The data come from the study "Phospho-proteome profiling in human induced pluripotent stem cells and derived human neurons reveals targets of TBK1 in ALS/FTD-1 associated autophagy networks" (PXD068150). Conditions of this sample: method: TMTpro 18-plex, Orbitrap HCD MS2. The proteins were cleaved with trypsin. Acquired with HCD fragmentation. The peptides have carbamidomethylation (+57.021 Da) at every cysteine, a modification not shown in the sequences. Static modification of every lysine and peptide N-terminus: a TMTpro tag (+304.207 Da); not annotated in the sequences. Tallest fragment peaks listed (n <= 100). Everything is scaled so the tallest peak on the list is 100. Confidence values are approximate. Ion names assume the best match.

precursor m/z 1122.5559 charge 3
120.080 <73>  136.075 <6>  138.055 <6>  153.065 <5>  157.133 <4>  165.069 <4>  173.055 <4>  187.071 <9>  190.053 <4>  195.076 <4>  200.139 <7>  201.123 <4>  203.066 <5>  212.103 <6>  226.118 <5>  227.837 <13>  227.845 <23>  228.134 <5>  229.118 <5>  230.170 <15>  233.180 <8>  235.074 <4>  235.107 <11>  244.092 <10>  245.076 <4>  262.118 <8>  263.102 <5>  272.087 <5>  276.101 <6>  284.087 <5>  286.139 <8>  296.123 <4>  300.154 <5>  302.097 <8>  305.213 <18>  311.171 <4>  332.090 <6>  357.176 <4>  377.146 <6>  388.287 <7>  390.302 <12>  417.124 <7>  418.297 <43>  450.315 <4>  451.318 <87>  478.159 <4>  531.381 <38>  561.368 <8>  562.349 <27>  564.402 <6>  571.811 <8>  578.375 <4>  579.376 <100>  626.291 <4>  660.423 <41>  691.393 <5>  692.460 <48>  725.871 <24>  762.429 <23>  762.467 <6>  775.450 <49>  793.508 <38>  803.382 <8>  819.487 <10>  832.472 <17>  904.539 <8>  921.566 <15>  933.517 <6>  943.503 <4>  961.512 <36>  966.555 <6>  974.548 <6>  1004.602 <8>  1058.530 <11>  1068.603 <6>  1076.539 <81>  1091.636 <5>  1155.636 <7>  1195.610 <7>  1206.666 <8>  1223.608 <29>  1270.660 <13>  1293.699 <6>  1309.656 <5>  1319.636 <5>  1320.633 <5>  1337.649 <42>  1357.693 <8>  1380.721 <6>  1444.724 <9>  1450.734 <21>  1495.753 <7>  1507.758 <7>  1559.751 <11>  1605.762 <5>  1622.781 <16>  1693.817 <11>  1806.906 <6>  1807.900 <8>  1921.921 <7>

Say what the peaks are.
451.318 (y1 +K); 579.376 (y2 +Q); 692.460 (y3 +I); 793.508 (y4 +T); 921.566 (y5 +Q); 1068.603 (y6 +M[Oxidation]); 1155.636 (y7 +S); 1270.660 (y8 +N[Deamidated]); 1357.693 (y9 +S); 1444.724 (y10 +S); 1559.751 (y11 +D); 418.297 (b1 +L); 531.381 (b2 +L); 660.423 (b3 +E); 775.450 (b4 +D); 832.472 (b5 +G); 961.512 (b6 +E); 1076.539 (b7 +D); 1223.608 (b8 +F); 1337.649 (b9 +N); 1450.734 (b10 +L); 1507.758 (b11 +G); 1622.781 (b12 +D); 1693.817 (b13 +A); 1806.906 (b14 +L); 1921.921 (b15 +D); 561.368 (y2-H2O); 562.349 (y2-NH3); 904.539 (y5-NH3); 1004.602 (y6-CH4SO); 1091.636 (y7-CH4SO); 1206.666 (y8-CH4SO); 1293.699 (y9-CH4SO); 1380.721 (y10-CH4SO); 1495.753 (y11-CH4SO); 943.503 (b6-H2O); 1058.530 (b7-H2O); 1319.636 (b9-H2O); 1320.633 (b9-NH3); 1605.762 (b12-NH3); 390.302 (a1); 933.517 (a6); 1195.610 (a8); 1309.656 (a9); 173.055 (int(DG)); 187.071 (int(GE)); 200.139 (int(NL-CO)); 201.123 (int(LD-CO)); 203.066 (int(DS)); 228.134 (int(NL)); 229.118 (int(LD)); 235.074 (int(SM[Oxidation])); 235.107 (int(DF-CO)); 244.092 (int(GDA)); 245.076 (int(ED)); 262.118 (int(FN)); 263.102 (int(DF)); 276.101 (int(M[Oxidation]Q)); 284.087 (int(EDG-H2O)); 286.139 (int(LGD)); 300.154 (int(DAL)); 302.097 (int(EDG)); 357.176 (int(LGDA)); 377.146 (int(DFN)); 417.124 (int(DGED)); 478.159 (int(N[Deamidated]SM[Oxidation]Q)); 120.080 (imm. F); 305.213 (cleaved tag); 1807.900 (b14 M+1)

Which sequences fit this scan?
LLEDGEDFNLGDALDSSN[Deamidated]SM[Oxidation]QTIQK
Reliability: confident

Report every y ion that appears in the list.
y1, y2, y3, y4, y5, y6, y7, y8, y9, y10 and y11.

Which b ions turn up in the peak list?
b1, b2, b3, b4, b5, b6, b7, b8, b9, b10, b11, b12, b13, b14 and b15.

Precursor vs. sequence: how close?
Expected m/z 1122.5565; deviation -0.6 ppm.

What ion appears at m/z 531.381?
Peak at m/z 531.381, assigned b2: the first 2 residues (LL), charge 1+.